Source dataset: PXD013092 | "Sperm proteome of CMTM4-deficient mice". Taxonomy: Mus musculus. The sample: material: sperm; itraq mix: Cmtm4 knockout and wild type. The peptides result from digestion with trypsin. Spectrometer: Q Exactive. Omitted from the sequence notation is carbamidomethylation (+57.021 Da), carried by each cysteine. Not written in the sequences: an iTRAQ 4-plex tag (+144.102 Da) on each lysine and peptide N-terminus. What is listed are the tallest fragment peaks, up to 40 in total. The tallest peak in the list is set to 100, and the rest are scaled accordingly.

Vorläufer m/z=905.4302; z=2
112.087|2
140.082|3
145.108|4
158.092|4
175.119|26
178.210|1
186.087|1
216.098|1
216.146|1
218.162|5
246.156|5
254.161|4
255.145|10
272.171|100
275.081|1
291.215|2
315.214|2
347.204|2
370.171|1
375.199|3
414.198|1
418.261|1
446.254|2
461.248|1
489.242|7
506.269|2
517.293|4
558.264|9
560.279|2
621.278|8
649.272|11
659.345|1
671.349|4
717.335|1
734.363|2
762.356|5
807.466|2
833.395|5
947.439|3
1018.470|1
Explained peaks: y1 +R = 175.12 | y2 +P = 272.17 | b1 +T = 246.16 | b2 +E = 375.20 | b3 +N = 489.24 | b4 +C = 649.27 | b5 +I = 762.36 | b6 +A = 833.40 | b7 +N = 947.44 | b8 +A = 1018.47 | y1-NH3 = 158.09 | y2-H2O = 254.16 | y2-NH3 = 255.15 | y3-NH3 = 370.17 | a1 = 218.16 | a2 = 347.20 | a3 = 461.25 | a4 = 621.28 | a5 = 734.36 | internal AN = 186.09 | internal NC = 275.08 | imm. R-NH3 = 112.09 | intact tag = 145.11
Best candidate: TENCIANAEYIDPR
ID confidence: very strong, 99%
Also possible: none close
Modifications: only the fixed ones | Monoisotopic mass: 1808.8485 Da | Share of listed intensity explained: 84% | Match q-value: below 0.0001 | Measured neutral mass: 1808.846 Da